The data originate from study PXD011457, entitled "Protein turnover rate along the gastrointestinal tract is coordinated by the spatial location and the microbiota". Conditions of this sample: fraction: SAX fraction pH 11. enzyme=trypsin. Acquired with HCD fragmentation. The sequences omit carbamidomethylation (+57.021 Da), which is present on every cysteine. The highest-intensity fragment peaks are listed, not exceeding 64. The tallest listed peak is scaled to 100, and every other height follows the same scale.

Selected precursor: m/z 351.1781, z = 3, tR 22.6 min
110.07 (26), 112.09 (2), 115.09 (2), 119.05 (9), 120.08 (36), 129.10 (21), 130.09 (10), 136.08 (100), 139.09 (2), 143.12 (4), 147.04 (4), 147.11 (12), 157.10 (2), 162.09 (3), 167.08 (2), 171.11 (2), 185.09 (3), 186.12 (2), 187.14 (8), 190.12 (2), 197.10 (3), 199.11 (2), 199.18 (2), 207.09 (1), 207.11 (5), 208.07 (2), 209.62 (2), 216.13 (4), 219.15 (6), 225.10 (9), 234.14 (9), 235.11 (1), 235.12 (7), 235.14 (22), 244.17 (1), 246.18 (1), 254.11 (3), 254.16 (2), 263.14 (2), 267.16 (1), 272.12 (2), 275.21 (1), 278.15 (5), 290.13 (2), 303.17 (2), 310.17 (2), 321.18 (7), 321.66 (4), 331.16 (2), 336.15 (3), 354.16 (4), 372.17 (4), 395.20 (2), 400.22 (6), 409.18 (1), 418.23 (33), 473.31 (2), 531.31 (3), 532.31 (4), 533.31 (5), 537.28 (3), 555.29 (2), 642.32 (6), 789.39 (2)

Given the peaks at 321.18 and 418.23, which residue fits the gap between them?
The gap equals 97.05 and corresponds to proline (P), which has a residue mass of 97.05.

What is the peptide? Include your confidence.
  YVFSHPSSK [secure, 99%]

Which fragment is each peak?
110.07,H immonium
120.08,F immonium
129.10,y1-H2O
130.09,y1-NH3
136.08,Y immonium
147.11,y1
157.10,internal PS-CO
167.08,internal PS-H2O
185.09,internal PS
197.10,internal SH-CO
207.09,internal SH-H2O
207.11,internal FS-CO
209.62,y4^2
216.13,y2-H2O
225.10,internal SH
234.14,y2
235.11,internal FS
235.12,internal HP
235.14,a2
254.11,internal PSS-H2O
263.14,b2
272.12,internal PSS
278.15,y5^2
303.17,y3-H2O
321.18,y3
321.66,y6^2
354.16,internal FSH-H2O
372.17,internal FSH
395.20,y7^2
400.22,y4-H2O
409.18,internal SHPS
418.23,y4
537.28,y5-H2O
555.29,y5
642.32,y6
789.39,y7

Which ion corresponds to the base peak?
That peak, m/z 136.08, is Y immonium: the immonium ion of tyrosine.

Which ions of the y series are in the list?
y1, y2, y3, y4, y5, y6 and y7.

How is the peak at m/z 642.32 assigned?
m/z 642.32 corresponds to y6, i.e. the last 6 residues (SHPSSK), charge 1+.

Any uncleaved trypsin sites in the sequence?
There are none.